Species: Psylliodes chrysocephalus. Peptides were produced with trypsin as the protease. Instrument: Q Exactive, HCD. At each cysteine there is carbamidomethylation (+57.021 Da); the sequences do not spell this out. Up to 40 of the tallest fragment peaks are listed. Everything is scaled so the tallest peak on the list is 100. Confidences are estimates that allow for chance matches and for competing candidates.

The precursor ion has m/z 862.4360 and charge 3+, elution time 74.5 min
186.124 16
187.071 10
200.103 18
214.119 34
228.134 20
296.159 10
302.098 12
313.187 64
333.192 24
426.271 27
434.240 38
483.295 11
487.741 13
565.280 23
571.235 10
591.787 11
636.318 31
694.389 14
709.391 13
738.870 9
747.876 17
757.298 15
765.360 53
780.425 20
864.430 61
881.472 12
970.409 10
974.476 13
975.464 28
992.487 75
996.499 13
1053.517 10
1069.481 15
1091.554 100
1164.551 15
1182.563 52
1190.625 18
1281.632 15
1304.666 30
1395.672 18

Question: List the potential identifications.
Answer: QALLGPEATDGEVNVVQVEAMTWK
Reliability: 0.95

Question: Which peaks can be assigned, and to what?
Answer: 186.12 (VN-CO internal) | 187.07 (GE internal) | 200.10 (b2) | 214.12 (VN internal) | 228.13 (VQ internal) | 296.16 (b3-NH3) | 302.10 (DGE internal) | 313.19 (b3) | 333.19 (y2) | 426.27 (b4) | 434.24 (y3) | 483.30 (b5) | 487.74 (y8-H2O^2) | 565.28 (y4) | 571.24 (PEATDG internal) | 636.32 (y5) | 709.39 (b7) | 765.36 (y6) | 780.43 (b8) | 864.43 (y7) | 881.47 (b9) | 974.48 (y8-H2O) | 975.46 (y8-NH3) | 992.49 (y8) | 996.50 (b10) | 1053.52 (b11) | 1091.55 (y9) | 1164.55 (b12-H2O) | 1182.56 (b12) | 1190.63 (y10) | 1281.63 (b13) | 1304.67 (y11) | 1395.67 (b14)

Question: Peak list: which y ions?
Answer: y2, y3, y4, y5, y6, y7, y8, y9, y10 and y11.